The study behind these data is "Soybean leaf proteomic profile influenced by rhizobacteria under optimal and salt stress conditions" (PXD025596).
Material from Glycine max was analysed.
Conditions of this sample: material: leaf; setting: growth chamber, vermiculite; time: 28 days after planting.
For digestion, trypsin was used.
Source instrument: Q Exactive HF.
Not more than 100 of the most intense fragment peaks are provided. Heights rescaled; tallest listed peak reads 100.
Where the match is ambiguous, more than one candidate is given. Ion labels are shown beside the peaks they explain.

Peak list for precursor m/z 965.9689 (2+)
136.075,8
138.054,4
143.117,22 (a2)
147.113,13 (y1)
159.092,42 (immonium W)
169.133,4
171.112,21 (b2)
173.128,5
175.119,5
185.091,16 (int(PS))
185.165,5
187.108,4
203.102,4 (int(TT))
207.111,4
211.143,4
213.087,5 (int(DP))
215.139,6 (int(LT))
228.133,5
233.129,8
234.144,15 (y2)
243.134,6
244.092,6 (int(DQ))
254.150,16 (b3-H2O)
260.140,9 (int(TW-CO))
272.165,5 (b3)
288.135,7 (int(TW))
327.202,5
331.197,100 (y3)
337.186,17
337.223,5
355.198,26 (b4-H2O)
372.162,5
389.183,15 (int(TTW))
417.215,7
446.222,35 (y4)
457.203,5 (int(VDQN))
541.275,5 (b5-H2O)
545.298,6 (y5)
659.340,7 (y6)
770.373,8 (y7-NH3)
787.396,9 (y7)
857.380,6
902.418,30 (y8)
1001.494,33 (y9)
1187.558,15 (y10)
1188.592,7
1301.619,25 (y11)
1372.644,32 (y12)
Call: GLTTWANWVDQNVDPSK, 0.99
PTMs: none; Molecular formula: C86H127N23O28; Calculated mass: 1929.9221 Da; Error: +0.6 ppm; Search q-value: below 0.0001; Protein match: Uncharacterized protein (LOC100818476, I1MER4); Order taken from the database: G1-L2, T4-W5